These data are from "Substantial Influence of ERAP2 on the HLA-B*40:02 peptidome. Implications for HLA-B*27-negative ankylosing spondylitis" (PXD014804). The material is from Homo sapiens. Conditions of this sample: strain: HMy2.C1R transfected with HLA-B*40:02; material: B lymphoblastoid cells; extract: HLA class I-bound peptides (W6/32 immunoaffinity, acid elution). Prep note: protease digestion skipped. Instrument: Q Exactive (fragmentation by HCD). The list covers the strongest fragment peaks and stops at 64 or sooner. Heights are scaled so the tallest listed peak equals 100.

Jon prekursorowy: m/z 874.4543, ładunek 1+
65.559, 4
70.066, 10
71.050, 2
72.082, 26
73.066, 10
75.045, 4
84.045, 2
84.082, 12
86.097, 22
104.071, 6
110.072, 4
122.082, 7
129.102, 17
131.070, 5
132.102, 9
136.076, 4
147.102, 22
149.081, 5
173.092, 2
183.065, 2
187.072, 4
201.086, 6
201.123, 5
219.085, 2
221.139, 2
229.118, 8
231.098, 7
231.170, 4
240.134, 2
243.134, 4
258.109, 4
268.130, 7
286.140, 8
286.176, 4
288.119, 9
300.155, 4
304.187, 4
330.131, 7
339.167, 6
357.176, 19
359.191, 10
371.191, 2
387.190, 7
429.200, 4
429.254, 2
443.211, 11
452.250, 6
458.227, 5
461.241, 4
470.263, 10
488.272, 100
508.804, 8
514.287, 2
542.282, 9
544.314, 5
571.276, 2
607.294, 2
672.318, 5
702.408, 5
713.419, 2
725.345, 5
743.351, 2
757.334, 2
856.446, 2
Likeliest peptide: TEGVPSTAI, 99%
Mods: none | Theoretical neutral mass: 873.4444 Da | Mass error: +3.0 ppm | Explained intensity: 55% | Bond coverage: 6 of 8 | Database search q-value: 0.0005 | Protein match: Cyclin-dependent kinase 2 (CDK2, P24941) | Protein positions: 41-49 | Precursor neutral mass: 873.447 Da
Fragment ions: y_5 488.272, Imm-V 72.082, Imm-L/I 86.097, internal PSTA 357.176, Imm-P 70.066, a_4 359.191, y_5-H2O 470.263, y_1 132.102, b_3 288.119, internal EGV 286.140, internal EGV-H2O 268.130, b_4 387.190, b_2 231.098, b_7 672.318, b_8-H2O 725.345, y_3-H2O 286.176, y_3 304.187, internal EG 187.072, b_8 743.351, internal TA 173.092, parent-H2O 856.446, Imm-E-H2O 84.045, b_6 571.276